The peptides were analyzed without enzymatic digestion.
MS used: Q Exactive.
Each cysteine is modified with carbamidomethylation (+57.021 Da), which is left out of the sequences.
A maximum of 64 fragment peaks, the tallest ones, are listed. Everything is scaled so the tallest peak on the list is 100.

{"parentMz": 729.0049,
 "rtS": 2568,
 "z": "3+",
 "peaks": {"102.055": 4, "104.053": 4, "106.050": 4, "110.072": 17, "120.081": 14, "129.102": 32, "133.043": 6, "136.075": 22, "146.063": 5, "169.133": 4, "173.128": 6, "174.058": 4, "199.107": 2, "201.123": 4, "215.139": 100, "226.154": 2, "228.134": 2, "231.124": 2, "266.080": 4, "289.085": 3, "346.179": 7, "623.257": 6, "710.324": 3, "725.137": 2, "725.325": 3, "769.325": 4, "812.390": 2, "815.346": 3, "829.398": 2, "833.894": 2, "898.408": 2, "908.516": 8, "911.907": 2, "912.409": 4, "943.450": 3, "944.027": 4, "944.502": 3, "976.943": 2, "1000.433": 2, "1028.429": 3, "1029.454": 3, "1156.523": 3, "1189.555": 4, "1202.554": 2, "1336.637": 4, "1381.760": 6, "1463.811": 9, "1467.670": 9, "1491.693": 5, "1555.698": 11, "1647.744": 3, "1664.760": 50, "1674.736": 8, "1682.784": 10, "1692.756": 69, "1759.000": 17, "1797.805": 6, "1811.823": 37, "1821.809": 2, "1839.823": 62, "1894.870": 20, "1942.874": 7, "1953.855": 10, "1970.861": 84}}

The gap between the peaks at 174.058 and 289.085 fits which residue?
It works out to 115.027, which fits aspartate (D) (residue mass 115.027).

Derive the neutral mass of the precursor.
The neutral mass is 2183.993 Da, from (m/z − 1.00728) × 3.

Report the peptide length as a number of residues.
Residue count: 18.

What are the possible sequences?
(ac)-MDSKHQCVKLNDGHFMPV, probability 99%

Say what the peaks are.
[(104.053, "M immonium"), (110.072, "H immonium"), (120.081, "F immonium"), (133.043, "C(cam) immonium"), (146.063, "a1"), (174.058, "b1"), (215.139, "y2"), (228.134, "internal LN"), (289.085, "b2"), (346.179, "y3"), (623.257, "b5-H2O"), (769.325, "b6"), (911.907, "b15-NH3²⁺"), (912.409, "b15-NH3²⁺ isotope"), (1000.433, "a8"), (1028.429, "b8"), (1156.523, "b9"), (1555.698, "b13"), (1664.760, "y14-NH3"), (1674.736, "b14-H2O"), (1692.756, "b14"), (1811.823, "a15"), (1821.809, "b15-H2O"), (1839.823, "b15"), (1942.874, "a16"), (1953.855, "b16-NH3"), (1970.861, "b16")]

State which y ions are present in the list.
y2 and y3.

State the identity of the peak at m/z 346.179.
m/z 346.179 represents y3, namely the last 3 residues (MPV), charge 1+.

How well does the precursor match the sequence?
Computed m/z 729.0044, giving +0.6 ppm error.

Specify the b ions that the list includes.
b1, b2, b6, b8, b9, b13, b14, b15 and b16.